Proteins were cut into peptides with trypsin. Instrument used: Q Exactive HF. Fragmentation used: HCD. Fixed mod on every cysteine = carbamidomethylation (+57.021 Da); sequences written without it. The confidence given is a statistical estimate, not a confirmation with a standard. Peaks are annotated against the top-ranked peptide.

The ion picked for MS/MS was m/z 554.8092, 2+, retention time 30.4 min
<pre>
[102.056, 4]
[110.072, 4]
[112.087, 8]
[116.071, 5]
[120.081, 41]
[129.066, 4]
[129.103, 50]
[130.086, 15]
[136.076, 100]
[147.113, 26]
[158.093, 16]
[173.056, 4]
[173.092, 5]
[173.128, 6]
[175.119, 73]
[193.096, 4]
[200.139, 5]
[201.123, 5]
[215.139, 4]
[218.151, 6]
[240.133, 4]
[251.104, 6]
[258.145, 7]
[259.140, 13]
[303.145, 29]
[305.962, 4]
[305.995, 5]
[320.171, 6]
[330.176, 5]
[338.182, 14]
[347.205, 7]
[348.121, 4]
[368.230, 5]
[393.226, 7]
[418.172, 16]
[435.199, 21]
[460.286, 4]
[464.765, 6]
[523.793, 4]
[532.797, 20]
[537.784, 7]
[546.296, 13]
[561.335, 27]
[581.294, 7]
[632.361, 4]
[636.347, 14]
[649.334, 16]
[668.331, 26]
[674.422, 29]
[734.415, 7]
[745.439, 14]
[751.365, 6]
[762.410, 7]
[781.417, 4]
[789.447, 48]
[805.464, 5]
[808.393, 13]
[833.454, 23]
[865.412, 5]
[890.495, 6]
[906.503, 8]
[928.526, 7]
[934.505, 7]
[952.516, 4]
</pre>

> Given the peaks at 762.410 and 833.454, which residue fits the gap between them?
For a gap of 71.044, the match is alanine (A), with residue mass 71.037.

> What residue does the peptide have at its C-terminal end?
That is arginine (R).

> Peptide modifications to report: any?
No, none to report.

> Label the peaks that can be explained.
175.119: y1 +R; 347.205: y3 +AT; 460.286: y4 +I; 561.335: y5 +T; 674.422: y6 +I; 789.447: y7 +D; 320.171: b2 +YR; 435.199: b3 +D; 649.334: b5 +IT; 762.410: b6 +I; 833.454: b7 +A; 934.505: b8 +T; 158.093: y1-NH3; 259.140: y2-NH3; 330.176: y3-NH3; 928.526: y8-NH3; 464.765: y8-NH3++; 303.145: b2-NH3; 418.172: b3-NH3; 906.503: a8; 546.296: prec-NH3++; 173.092: internal-AT; 215.139: internal-IT; 112.087: immonium R-NH3; 136.076: immonium Y

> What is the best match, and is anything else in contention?
YRDITIATR
Posterior probability: 99%

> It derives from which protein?
ATP-dependent helicase/deoxyribonuclease subunit B (addB, Q18AP0), residues 340 to 348.